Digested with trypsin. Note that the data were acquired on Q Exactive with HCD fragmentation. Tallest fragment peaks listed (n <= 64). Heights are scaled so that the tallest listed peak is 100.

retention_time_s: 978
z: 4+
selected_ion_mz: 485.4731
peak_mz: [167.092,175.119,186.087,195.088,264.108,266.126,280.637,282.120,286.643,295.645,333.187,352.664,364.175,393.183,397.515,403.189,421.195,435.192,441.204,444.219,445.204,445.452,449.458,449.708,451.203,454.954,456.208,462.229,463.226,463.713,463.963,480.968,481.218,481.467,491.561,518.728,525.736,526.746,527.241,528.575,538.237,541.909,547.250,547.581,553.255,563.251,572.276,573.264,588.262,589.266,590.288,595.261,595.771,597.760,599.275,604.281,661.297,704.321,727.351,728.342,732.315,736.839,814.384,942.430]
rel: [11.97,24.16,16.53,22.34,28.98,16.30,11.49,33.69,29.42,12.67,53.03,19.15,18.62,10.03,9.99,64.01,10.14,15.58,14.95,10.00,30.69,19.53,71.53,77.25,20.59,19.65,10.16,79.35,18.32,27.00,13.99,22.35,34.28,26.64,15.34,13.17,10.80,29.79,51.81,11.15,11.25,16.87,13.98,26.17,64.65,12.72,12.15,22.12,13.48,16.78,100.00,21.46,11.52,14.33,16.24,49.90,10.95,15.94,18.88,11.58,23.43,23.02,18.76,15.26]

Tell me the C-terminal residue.
Arginine [R].

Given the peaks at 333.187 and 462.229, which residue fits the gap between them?
It works out to 129.042, which fits glutamate (E) (residue mass 129.043).

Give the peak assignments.
internal GH-CO at 167.092; y1 at 175.119; internal GQ at 186.087; internal GH at 195.088; b3-H2O at 264.108; internal HQ at 266.126; b3 at 282.120; y5-H2O++ at 286.643; y5++ at 295.645; y3 at 333.187; y6++ at 364.175; y10+++ at 403.189; b9++ at 435.192; y4-H2O at 444.219; y4-NH3 at 445.204; y16++++ at 449.458; y16++++ isotope at 449.708; y4 at 462.229; y17++++ at 463.713; y17++++ isotope at 463.963; prec-H2O++++ at 480.968; prec-NH3++++ at 481.218; prec-NH3++++ isotope at 481.467; y13+++ at 491.561; y9-H2O++ at 526.746; y9-NH3++ at 527.241; b6 at 538.237; y15+++ at 553.255; b11++ at 563.251; y5-H2O at 572.276; y5-NH3 at 573.264; y5 at 590.288; b7 at 595.261; y10-NH3++ at 595.771; b12-H2O++ at 597.760; y10++ at 604.281; a8 at 704.321; y6 at 727.351; b8 at 732.315; y13++ at 736.839; y7 at 814.384; y8 at 942.430

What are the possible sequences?
SGHGQAGHHQQSHQESAR
Assignment confidence: secure